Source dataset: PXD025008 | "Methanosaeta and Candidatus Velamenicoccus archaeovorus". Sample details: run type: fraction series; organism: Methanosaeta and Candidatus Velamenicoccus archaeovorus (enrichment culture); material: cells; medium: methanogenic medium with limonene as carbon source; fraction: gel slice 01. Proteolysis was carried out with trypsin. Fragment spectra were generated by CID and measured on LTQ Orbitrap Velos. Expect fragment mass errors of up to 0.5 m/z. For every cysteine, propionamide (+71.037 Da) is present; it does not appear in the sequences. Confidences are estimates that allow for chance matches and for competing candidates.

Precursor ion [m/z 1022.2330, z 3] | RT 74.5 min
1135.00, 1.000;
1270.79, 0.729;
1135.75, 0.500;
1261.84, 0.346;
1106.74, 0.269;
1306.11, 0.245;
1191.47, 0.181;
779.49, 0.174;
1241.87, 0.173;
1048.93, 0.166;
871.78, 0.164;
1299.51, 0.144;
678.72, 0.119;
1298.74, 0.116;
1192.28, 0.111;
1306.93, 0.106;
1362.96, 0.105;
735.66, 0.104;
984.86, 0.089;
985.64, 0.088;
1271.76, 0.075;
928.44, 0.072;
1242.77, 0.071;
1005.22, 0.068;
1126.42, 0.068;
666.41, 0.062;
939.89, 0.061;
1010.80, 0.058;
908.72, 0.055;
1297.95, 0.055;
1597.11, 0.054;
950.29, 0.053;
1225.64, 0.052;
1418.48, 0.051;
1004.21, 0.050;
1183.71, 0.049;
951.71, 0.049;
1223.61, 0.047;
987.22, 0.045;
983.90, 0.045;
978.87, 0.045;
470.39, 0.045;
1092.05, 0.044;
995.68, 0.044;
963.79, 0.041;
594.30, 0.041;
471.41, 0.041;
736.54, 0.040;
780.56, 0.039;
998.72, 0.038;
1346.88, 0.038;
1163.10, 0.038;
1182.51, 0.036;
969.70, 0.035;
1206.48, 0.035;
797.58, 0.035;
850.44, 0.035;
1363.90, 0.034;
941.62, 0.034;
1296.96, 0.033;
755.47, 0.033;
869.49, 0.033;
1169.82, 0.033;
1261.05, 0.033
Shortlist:
1) VLELAGTIGDGALINASNPKDFDVAIPIIK, probability 90%
PTMs: none; Theoretical neutral mass: 3063.6856 Da; Explained intensity: 38%; Bonds covered: 9 of 29; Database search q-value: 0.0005; Precursor neutral mass: 3063.677 Da
Assigned peaks: 470.39 is y4 | 666.41 is b7-H2O | 678.72 is y12^2 | 735.66 is y13^2 or y7-H2O | 779.49 is b8-H2O | 780.56 is b8-H2O iso1 | 797.58 is b8 | 871.78 is y16^2 | 969.70 is b10 | 984.86 is y18^2 | 1048.93 is y20^2 | 1135.00 is y22^2 | 1191.47 is y23^2 | 1241.87 is y24^2 or b25^2 | 1306.11 is y26^2 | 1346.88 is b27^2